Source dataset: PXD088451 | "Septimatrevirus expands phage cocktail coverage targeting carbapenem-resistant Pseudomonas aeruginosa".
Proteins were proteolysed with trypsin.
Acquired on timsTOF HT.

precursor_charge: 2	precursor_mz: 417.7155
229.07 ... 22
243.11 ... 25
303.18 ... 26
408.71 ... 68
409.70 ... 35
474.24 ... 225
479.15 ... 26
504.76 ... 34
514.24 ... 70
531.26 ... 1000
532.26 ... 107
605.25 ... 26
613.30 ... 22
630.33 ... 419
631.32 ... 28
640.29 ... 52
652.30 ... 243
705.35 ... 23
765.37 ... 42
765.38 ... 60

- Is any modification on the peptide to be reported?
  Nope.

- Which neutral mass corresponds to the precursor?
  833.416 Da [(m/z − 1.00728) × 2].

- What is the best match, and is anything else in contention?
  GFVGGGGQR - near certain

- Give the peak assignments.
  243.11 int(GGQ); 303.18 y2+; 408.71 precursor-H2O++; 474.24 y5+; 514.24 b7-H2O+; 531.26 y6+; 532.26 b7+; 613.30 y7-NH3+; 630.33 y7+

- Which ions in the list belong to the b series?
  b7.

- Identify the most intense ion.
  The peak at m/z 531.26 comes from y6+, that is, the last 6 residues (GGGGQR), charge 1+.